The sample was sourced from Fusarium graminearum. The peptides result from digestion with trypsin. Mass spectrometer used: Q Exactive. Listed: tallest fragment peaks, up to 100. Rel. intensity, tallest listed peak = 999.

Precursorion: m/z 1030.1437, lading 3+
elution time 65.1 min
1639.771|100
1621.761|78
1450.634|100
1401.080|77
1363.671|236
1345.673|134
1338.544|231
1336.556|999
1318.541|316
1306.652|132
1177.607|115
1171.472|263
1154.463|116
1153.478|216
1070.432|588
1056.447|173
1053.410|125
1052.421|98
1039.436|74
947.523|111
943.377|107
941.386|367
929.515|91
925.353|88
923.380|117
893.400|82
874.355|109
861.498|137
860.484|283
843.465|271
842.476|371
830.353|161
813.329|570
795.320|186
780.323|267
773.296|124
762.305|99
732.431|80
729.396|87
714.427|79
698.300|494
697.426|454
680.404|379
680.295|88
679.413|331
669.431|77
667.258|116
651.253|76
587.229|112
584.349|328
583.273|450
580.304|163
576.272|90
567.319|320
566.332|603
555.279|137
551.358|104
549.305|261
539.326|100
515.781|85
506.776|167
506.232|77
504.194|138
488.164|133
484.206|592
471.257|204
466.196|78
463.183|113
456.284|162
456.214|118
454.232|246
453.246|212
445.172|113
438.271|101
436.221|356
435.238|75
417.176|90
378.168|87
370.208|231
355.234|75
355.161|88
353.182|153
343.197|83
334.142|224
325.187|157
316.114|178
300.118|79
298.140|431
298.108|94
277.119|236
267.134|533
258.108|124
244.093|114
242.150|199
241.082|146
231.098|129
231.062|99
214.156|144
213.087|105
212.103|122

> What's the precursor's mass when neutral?
First m/z − 1.00728, then × 3: 3087.409 Da.

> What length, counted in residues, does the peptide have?
27 residues in total.

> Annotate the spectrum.
267.134 [y2+ +TF] | 1039.436 [y9+] | 1336.556 [y12+ +PAE] | 242.150 [b2+ +QI] | 370.208 [b3+ +Q] | 471.257 [b4+ +T] | 584.349 [b5+ +I] | 697.426 [b6+ +L] | 860.484 [b7+ +Y] | 947.523 [b8+ +S] | 1177.607 [b10+ +TE] | 1306.652 [b11+ +E] | 1363.671 [b12+ +G] | 1639.771 [b14+ +FE] | 378.168 [y3-H2O+] | 506.232 [y4-H2O+] | 1318.541 [y12-H2O+] | 353.182 [b3-NH3+] | 453.246 [b4-H2O+] | 454.232 [b4-NH3+] | 566.332 [b5-H2O+] | 567.319 [b5-NH3+] | 679.413 [b6-H2O+] | 680.404 [b6-NH3+] | 842.476 [b7-H2O+] | 843.465 [b7-NH3+] | 929.515 [b8-H2O+] | 1345.673 [b12-H2O+] | 1621.761 [b14-H2O+] | 214.156 [a2+] | 669.431 [a6+] | 213.087 [internal TE-H2O] | 231.062 [internal DD] | 231.098 [internal TE] | 244.093 [internal DQ] | 258.108 [internal QE] | 277.119 [internal FE] | 298.140 [internal PAE] | 316.114 [internal EEG] | 325.187 [internal IQT-H2O] | 334.142 [internal EGF] | 343.197 [internal IQT] | 355.161 [internal PAEG] | 456.284 [internal IQTI] | 463.183 [internal EEGF] | 484.206 [internal PAEGE] | 488.164 [internal DDQE] | 583.273 [internal PAEGEV]

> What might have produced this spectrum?
QIQTILYSTEEGFEIPAEGEVDDQETF
Confidence: confident
Close rivals: -

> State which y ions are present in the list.
y2, y9 and y12.

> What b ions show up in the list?
b2, b3, b4, b5, b6, b7, b8, b10, b11, b12 and b14.